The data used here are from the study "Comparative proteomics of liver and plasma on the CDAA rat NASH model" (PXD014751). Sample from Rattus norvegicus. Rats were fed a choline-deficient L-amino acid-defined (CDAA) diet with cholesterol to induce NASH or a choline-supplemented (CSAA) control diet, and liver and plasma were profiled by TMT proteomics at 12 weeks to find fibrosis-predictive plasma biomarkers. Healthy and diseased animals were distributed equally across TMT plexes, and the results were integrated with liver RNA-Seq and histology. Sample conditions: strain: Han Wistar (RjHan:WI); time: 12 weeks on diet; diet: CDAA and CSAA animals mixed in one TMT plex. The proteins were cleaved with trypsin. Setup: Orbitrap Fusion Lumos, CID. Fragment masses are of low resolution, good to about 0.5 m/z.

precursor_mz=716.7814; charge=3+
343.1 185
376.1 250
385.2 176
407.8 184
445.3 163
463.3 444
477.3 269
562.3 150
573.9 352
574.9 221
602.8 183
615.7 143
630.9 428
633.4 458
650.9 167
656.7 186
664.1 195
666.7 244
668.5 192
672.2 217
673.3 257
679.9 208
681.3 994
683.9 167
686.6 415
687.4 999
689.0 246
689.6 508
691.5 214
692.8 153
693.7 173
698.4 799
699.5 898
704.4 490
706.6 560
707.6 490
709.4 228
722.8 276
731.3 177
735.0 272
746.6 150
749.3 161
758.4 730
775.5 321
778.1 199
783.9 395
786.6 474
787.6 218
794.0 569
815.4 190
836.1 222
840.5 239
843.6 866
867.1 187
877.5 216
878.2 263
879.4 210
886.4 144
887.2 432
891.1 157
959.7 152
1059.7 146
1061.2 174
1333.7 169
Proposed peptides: {"(tmt)-LK(tmt)DFLAGGIAAAVSK(tmt)": "very high"}
Modifications: a TMT 6/10/11-plex tag on the N-terminus, a TMT 6/10/11-plex tag on K2 and a TMT 6/10/11-plex tag on K15
Elemental formula: C91[13C]12H173N20[15N]3O25
Intensity explained: 38%
Bond coverage: 10 of 14
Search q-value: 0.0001
Protein: ADP/ATP translocase 1 (Slc25a4, Q05962)
Location: 9-23
Neutral mass: 2147.322 Da
Peptide ends: one end was not made by the enzyme
Order not shown by the fragments: K2-D3, F4-A6
Assignments: 376.1 = y1 +K(tmt), 463.3 = y2 +S, 562.3 = y3 +V, 633.4 = y4 +A, 704.4 = y5 +A, 775.5 = y6 +A, 1333.7 = y12, 343.1 = b1 +(tmt)-L, 815.4 = b3 +K(tmt)D, 573.9 = b6^2+ +FLA, 630.9 = b8^2+ +GG, 687.4 = b9^2+ +I, 722.8 = b10^2+ +A, 758.4 = b11^2+ +A, 794.0 = b12^2+ +A, 843.6 = b13^2+ +V, 887.2 = b14^2+ +S, 878.2 = b14-H2O^2+, 602.8 = b7^2+ or y14^3+